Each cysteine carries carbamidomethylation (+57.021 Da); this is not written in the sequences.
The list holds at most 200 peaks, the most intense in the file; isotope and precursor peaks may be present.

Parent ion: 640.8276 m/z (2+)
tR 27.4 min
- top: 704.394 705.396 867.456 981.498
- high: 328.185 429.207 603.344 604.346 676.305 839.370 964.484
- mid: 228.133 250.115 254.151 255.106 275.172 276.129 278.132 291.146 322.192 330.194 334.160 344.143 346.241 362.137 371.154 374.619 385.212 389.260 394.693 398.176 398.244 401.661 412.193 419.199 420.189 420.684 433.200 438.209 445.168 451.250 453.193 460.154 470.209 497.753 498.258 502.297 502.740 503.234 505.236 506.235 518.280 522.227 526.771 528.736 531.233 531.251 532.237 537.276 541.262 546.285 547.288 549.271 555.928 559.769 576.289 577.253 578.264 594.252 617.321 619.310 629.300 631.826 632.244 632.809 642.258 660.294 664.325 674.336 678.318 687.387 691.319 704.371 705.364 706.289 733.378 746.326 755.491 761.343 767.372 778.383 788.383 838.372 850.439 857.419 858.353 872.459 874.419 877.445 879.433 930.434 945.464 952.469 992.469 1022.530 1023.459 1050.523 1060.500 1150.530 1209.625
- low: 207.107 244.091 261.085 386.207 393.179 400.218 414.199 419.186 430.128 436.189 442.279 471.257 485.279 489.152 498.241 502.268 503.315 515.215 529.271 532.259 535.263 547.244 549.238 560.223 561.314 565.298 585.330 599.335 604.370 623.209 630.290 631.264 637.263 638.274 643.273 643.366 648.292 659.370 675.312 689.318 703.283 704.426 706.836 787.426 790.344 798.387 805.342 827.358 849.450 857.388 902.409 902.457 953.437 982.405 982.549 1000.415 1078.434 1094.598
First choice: ADINYTTNLAGK
Confidence in the match: firm, 99%
Mods: none
Formula: C55H89N15O20
Matched intensity: 34%
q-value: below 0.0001
Organism: Caulobacter vibrioides
Order not fixed by the main ion series: N8-L9, A10-K12
Identified fragments:
  275.172 y(3)
  400.218 internal TNLA
  414.199 b(4)
  485.279 y(5)-NH3
  502.297 y(5)
  577.253 b(5)
  585.330 y(6)-H2O
  603.344 y(6)
  604.346 y(6) 13C
  631.826 prec-H2O^2
  660.294 b(6)-H2O
  678.318 b(6)
  704.394 y(7)
  705.396 y(7) 13C
  761.343 b(7)-H2O
  849.450 y(8)-H2O
  850.439 y(8)-NH3
  867.456 y(8)
  964.484 y(9)-NH3
  981.498 y(9)
  1060.500 b(10)-NH3
  1094.598 y(10)
  1209.625 y(11)
Apparently also in the isolation window: IDVIYQQEDR (2+, m/z 639.82): b(3) 328.185, y(3) 419.186, y(4) 547.244, y(6) 838.372, y(8) 1050.523

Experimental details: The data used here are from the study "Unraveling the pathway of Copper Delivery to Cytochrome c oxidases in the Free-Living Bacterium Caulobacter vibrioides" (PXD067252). Material from Caulobacter vibrioides NA1000 was analysed. Conditions of this sample: strain: NA1000; material: whole cells. For digestion, trypsin was used. These spectra were measured on timsTOF Pro.